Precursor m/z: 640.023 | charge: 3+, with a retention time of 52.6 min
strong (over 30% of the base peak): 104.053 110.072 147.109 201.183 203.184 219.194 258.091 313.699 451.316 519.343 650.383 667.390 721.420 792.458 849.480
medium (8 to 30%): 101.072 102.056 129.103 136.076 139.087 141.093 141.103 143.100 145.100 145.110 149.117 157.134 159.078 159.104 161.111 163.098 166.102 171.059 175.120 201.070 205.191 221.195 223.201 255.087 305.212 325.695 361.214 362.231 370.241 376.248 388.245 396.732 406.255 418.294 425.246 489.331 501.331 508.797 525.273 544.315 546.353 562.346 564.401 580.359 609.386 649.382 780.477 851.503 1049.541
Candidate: [+304.2054]-TIMAAGMSALSEK[+304.2054]
Probability: 99%
Molecular formula: C68[13C]14H144N20[15N]2O25S2 | Explained intensity: 43% | Observed mass: 1917.047 Da | Specificity: one end was not made by the enzyme
Peak labels: 102.056 immonium E; 104.053 immonium M; 159.078 int SA; 305.212 tag ion; 406.255 b(1); 451.316 y(1); 501.331 b(2)-H2O; 519.343 b(2); 562.346 y(2)-H2O; 580.359 y(2); 649.382 y(3)-H2O; 650.383 b(3); 667.390 y(3); 721.420 b(4); 780.477 y(4); 792.458 b(5); 849.480 b(6); 851.503 y(5); 1049.541 b(8)-H2O

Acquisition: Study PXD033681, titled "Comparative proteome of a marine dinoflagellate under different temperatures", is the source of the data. Source species: Prorocentrum donghaiense. Sample conditions: material: cells; medium: K medium in filtered seawater (30 psu); itraq mix: 19, 22, 25 and 28 °C, two biological replicates each. Protein cleavage by trypsin. Fragment spectra were generated by HCD and measured on Q Exactive.